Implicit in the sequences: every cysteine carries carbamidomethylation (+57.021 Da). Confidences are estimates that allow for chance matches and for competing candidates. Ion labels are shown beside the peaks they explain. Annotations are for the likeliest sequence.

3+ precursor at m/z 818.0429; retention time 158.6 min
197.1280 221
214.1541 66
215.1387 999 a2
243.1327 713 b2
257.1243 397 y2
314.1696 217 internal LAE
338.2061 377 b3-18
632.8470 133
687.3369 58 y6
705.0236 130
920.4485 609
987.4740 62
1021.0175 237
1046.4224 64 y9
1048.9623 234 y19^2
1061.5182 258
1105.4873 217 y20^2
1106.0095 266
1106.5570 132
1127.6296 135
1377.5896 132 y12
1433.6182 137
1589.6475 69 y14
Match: ELLAELGHPDPYADDETDTITH, probability 0.90
Calculated monoisotopic mass: 2451.1078 Da
Share of listed intensity explained: 59%
Protein: Endoribonuclease YbeY (ybeY, Q88DN6)
Protein positions: 136-157
Species: Pseudomonas putida
Neutral mass: 2451.107 Da
Order not fixed by the main ion series: E1-L2, A4-H8, P9-D10, P11-A13, D14-E16, T17-I20, T21-H22

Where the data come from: Material from Pseudomonas putida KT2440 was analysed. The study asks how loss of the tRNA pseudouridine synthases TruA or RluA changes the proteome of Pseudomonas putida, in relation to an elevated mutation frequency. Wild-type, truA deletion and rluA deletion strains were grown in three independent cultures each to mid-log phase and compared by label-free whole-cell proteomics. Experimental condition: strain: PaW85 (KT2440 isogenic); material: whole cells; genotype: wild type; medium: M9 glucose + casamino acids; time: mid-log phase. The peptides result from digestion with trypsin. Run on LTQ Orbitrap XL.